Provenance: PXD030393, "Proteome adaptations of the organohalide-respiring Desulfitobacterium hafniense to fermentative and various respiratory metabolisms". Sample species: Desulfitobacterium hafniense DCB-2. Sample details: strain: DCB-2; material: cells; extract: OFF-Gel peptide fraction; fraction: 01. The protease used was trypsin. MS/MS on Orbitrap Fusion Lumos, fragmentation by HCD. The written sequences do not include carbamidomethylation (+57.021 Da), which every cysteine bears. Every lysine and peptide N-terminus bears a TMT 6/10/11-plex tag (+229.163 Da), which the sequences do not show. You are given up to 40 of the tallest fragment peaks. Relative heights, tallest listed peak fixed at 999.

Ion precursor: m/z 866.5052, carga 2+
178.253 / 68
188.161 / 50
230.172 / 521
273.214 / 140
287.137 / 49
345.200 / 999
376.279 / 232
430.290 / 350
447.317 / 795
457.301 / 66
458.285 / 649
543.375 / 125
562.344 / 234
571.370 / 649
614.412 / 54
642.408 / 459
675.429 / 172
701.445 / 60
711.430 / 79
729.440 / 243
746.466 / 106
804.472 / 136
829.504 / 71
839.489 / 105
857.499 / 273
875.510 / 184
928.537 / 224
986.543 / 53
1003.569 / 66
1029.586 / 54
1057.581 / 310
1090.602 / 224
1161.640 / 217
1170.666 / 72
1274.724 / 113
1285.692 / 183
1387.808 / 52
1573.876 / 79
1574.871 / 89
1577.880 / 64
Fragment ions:
  376.279 y1 +K
  447.317 y2 +A
  562.344 y3 +D
  675.429 y4 +I
  804.472 y5 +E
  875.510 y6 +A
  1003.569 y7 +Q
  1090.602 y8 +S
  1161.640 y9 +A
  1274.724 y10 +L
  1387.808 y11 +I
  345.200 b1 +D
  458.285 b2 +I
  571.370 b3 +L
  642.408 b4 +A
  729.440 b5 +S
  857.499 b6 +Q
  928.537 b7 +A
  1057.581 b8 +E
  1170.666 b9 +I
  1285.692 b10 +D
  986.543 y7-NH3
  711.430 b5-H2O
  839.489 b6-H2O
  430.290 a2
  543.375 a3
  614.412 a4
  701.445 a5
  829.504 a6
  1029.586 a8
  287.137 internal ASQ
  230.172 whole tag
Likeliest peptide: DILASQAEIDAK
Confidence: confident, 99%
Alternatives: n/a
Modified residues: only the fixed ones
Molecular formula: C70[13C]8H132N16[15N]2O25
Mass error: +8.0 ppm
Share of listed intensity explained: 92%
Precursor neutral mass: 1730.996 Da
Order not shown by the fragments: none